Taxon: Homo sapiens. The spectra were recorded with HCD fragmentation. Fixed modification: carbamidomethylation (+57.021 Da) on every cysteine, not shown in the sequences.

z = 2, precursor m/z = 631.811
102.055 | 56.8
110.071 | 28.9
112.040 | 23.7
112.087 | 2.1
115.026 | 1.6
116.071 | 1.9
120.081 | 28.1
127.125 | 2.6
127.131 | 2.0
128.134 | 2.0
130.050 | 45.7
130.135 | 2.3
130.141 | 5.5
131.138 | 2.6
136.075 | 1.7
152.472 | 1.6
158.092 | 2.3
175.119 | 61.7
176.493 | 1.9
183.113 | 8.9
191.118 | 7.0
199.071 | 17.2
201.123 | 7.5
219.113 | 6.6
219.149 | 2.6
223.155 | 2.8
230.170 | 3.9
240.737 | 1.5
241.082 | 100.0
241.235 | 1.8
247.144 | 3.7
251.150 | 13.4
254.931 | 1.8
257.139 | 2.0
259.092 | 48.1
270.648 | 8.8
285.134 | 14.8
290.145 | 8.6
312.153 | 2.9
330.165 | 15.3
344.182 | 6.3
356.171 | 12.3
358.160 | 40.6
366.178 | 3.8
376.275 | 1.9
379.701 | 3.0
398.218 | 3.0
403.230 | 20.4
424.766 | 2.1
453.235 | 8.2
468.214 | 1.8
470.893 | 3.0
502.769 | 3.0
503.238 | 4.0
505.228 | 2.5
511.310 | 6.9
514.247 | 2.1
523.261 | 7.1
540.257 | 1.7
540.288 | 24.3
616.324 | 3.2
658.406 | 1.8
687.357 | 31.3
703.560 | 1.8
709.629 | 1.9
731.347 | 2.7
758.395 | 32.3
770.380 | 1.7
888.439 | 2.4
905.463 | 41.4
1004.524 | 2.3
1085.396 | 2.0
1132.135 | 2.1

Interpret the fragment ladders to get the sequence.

The 2+ precursor at m/z 631.811 corresponds to a neutral mass of 1261.607 Da.

Take water plus a proton (19.018) as the start and read the y series from the C-terminus:
y1 175.119: +156.101 = R
y2 290.145: +115.026 = D
y3 403.230: +113.085 = L/I
y4 540.288: +137.058 = H
y5 687.357: +147.069 = F
y6 758.395: +71.038 = A
y7 905.463: +147.068 = F
y8 1004.524: +99.061 = V
How far from the last y ion to MH+? 258.09 = possibly E + E

Beginning at a proton (1.007), read the b ions from the N-terminus:
b1 130.050: +129.043 = possibly E
b2 259.092: +129.042 = E
b3 358.160: +99.068 = V
b4 505.228: +147.068 = F

From these steps alone: [129.043]EVFAFHLDR. Read L as L or I.

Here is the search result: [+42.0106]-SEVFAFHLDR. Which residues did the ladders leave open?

129.043 Da is [+42.0106]-S, whose residues add up to 129.043.
The whole peptide comes to 1261.609 Da, against 1261.607 measured.

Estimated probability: 99%
Fragment annotation: {"a1": 102.06, "imm H": 110.07, "imm R-NH3": 112.09, "imm F": 120.08, "b1": 130.05, "y1-NH3": 158.09, "y1": 175.12, "internal FA-CO": 191.12, "internal FA": 219.11, "internal VF-CO": 219.15, "internal HL-CO": 223.16, "b2-H2O": 241.08, "internal VF": 247.14, "internal HL": 251.15, "internal FH-CO": 257.14, "b2": 259.09, "internal FH": 285.13, "y2": 290.15, "a3": 330.17, "y5++": 344.18, "internal AFH": 356.17, "b3": 358.16, "internal HLD": 366.18, "y6++": 379.70, "internal FHL": 398.22, "y3": 403.23, "y7++": 453.24, "y8++": 502.77, "internal FAFH": 503.24, "b4": 505.23, "y4-NH3": 523.26, "y4": 540.29, "y5": 687.36, "y6": 758.40, "y7-NH3": 888.44, "y7": 905.46, "y8": 1004.52}